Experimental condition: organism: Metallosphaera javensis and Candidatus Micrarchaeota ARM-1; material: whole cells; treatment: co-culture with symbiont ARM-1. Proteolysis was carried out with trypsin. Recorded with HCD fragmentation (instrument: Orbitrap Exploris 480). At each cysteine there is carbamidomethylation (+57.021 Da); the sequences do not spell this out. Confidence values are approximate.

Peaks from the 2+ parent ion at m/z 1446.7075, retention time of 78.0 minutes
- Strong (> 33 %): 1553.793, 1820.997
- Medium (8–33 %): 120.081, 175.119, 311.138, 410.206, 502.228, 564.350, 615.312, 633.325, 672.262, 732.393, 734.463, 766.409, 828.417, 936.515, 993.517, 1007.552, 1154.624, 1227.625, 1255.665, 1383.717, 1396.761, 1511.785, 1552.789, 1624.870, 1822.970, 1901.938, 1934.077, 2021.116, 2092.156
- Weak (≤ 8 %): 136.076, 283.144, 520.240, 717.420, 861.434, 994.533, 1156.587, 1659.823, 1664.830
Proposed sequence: AAFETLVEMGYQPEVAYFETINELK 0.90
Modifications: none; Precursor mass error: +2.3 ppm; Cleavages seen: 9 of 24; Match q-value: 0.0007; Observed mass: 2891.400 Da; Order not fixed by the main ion series: A1-T5, M9-Q12, P13-V15, F18-E19, T20-K25
Peaks accounted for:
* 120.081 = imm. F
* 136.076 = imm. Y
* 502.228 = b5-H2O
* 520.240 = b5
* 615.312 = b6-H2O
* 633.325 = b6
* 717.420 = y6
* 732.393 = b7
* 861.434 = b8
* 993.517 = y8
* 1156.587 = y9
* 1227.625 = y10
* 1552.789 = y13
* 1553.793 = y13+i